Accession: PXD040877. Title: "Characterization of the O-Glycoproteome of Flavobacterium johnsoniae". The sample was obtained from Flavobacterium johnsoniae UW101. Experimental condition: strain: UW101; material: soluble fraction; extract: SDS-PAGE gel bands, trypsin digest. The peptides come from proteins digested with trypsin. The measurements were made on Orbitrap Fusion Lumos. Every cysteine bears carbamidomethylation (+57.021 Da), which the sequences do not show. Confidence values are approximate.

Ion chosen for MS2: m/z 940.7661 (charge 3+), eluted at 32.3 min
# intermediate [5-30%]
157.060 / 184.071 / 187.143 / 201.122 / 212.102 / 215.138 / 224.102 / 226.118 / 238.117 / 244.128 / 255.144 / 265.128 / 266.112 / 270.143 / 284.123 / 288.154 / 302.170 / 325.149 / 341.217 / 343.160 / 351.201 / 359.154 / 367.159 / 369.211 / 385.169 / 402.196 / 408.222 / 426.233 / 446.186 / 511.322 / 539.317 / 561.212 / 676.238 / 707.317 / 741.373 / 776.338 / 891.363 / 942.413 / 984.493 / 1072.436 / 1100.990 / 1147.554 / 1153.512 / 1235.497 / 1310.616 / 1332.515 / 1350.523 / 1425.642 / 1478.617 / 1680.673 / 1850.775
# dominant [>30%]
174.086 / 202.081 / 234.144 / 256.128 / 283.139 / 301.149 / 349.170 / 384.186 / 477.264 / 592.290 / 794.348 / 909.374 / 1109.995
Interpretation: NSVTLSPGTLGLSDKDYYN(+0.98)SDDKDSK, high
Mods: deamidation on N19
Chemical formula: C119H186N30O49
Mass error: -7.8 ppm
Intensity explained: 79%
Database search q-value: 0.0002
Taxon: Flavobacterium johnsoniae
Measured neutral mass: 2819.276 Da
Residues whose order the peaks leave open: N1-S2, P7-L10, G11-L12, S13-D14, S25-K26
Interpreted peaks: 234.144 [y2]; 349.170 [y3]; 477.264 [y4]; 592.290 [y5]; 707.317 [y6]; 794.348 [y7]; 909.374 [y8]; 1072.436 [y9]; 1235.497 [y10]; 1350.523 [y11]; 1478.617 [y12]; 1680.673 [y14]; 1850.775 [y16]; 1109.995 [y20++]; 1153.512 [y21++]; 202.081 [b2]; 301.149 [b3]; 402.196 [b4]; 776.338 [y7-H2O]; 891.363 [y8-H2O]; 446.186 [y8-H2O++]; 1332.515 [y11-H2O]; 1100.990 [y20-H2O++]; 184.071 [b2-H2O]; 283.139 [b3-H2O]; 284.123 [b3-NH3]; 384.186 [b4-H2O]; 385.169 [b4-NH3]; 174.086 [a2]; 187.143 [internal TL-CO]; 201.122 [internal VT]; 215.138 [internal TL]; 238.117 [internal PGT-H2O]; 244.128 [internal DK]; 256.128 [internal PGT]; 270.143 [internal SVT-H2O]; 288.154 [internal SVT]; 302.170 [internal TLS]; 343.160 [internal SPGT]; 359.154 [internal DKD]; 369.211 [internal PGTL]; 426.233 [internal PGTLG]; 539.317 [internal PGTLGL]